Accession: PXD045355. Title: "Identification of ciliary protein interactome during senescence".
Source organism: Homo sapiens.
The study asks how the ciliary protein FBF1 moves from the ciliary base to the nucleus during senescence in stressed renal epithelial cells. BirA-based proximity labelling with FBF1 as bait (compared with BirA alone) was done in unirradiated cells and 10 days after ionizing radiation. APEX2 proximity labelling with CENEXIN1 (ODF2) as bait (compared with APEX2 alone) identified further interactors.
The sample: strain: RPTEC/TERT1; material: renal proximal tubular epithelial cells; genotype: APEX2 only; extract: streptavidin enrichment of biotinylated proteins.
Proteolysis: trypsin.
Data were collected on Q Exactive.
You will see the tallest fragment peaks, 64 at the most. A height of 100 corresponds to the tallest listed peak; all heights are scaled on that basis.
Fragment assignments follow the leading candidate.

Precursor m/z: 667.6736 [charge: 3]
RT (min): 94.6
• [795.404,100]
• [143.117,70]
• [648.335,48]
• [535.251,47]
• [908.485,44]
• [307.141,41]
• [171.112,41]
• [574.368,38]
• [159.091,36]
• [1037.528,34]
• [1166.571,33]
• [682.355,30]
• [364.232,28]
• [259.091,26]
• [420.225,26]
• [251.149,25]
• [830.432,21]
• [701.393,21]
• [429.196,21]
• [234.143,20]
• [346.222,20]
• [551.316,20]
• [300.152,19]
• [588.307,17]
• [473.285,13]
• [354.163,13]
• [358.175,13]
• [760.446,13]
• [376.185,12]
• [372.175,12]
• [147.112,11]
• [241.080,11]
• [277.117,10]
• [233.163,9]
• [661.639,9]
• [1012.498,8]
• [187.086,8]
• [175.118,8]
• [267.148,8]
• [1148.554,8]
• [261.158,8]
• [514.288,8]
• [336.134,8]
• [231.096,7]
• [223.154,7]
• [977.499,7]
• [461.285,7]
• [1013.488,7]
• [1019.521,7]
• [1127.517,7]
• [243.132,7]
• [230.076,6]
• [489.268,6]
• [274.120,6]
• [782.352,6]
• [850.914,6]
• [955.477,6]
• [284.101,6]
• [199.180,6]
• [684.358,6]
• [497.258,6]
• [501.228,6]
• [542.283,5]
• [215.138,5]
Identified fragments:
* 147.112 = y1 +K
* 234.143 = y2 +S
* 551.316 = y5 +GFI
* 682.355 = y6 +M
* 955.477 = y8 +C[Carbamidomethyl]I
* 1012.498 = y9 +G
* 1127.517 = y10 +D
* 251.149 = b2 +HL
* 364.232 = b3 +L
* 461.285 = b4 +P
* 574.368 = b5 +L
* 760.446 = b6 +W
* 346.222 = b3-H2O
* 223.154 = a2
* 336.134 = int(MGF)
* 159.091 = W immonium
First choice: HLLPLWNDGC[Carbamidomethyl]IMGFISK, 99%
Modified residues: carbamidomethylation on C10; Molecular formula: C92H141N23O23S2; Theoretical neutral mass: 2000.0012 Da; Mass error: -1.1 ppm; Explained intensity: 25%; Bond coverage: 12 of 16; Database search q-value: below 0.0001; Observed mass: 1999.999 Da; Stretches of unproven order: H1-L2, C10-I11, G13-I15